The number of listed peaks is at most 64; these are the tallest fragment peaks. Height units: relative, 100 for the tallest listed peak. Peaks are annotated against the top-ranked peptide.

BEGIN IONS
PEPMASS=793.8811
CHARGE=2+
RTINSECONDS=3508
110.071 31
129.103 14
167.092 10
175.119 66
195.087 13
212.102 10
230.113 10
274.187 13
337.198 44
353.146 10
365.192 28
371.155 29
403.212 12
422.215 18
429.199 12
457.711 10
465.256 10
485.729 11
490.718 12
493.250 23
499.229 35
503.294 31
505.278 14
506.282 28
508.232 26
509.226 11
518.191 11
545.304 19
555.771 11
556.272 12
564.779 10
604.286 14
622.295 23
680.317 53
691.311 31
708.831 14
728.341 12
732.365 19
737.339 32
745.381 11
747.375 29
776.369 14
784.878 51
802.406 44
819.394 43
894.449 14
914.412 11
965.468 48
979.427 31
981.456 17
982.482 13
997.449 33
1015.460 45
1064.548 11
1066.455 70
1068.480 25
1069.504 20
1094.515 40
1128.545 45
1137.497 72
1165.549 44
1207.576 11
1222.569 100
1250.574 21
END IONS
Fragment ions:
175.119	y(1)
545.304	y(4)
745.381	y(6)
802.406	y(7)
965.468	y(8)
1094.515	y(9)
1165.549	y(10)
1222.569	y(11)
680.317	y(12)^2+
708.831	y(13)^2+
737.339	y(14)^2+
365.192	b(4)
422.215	b(5)
493.250	b(6)
622.295	b(7)
728.341	y(14)-18^2+
604.286	b(7)-18
337.198	a(4)
465.256	a(6)
784.878	parent-18^2+
167.092	internal GH-28
195.087	internal GH
110.071	imm. H
Top hit: IGGHGAEYGAEALE[+57.0215]R
How sure: 0.70
Runners-up: other, 0.30
Measured neutral mass: 1585.748 Da

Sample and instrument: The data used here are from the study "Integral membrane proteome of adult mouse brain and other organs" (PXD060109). Sample: Mus musculus. Recorded for this sample: genotype: wild type; material: lung; extract: integral membrane fraction (carbonate-extracted); time: adult. Protease: trypsin.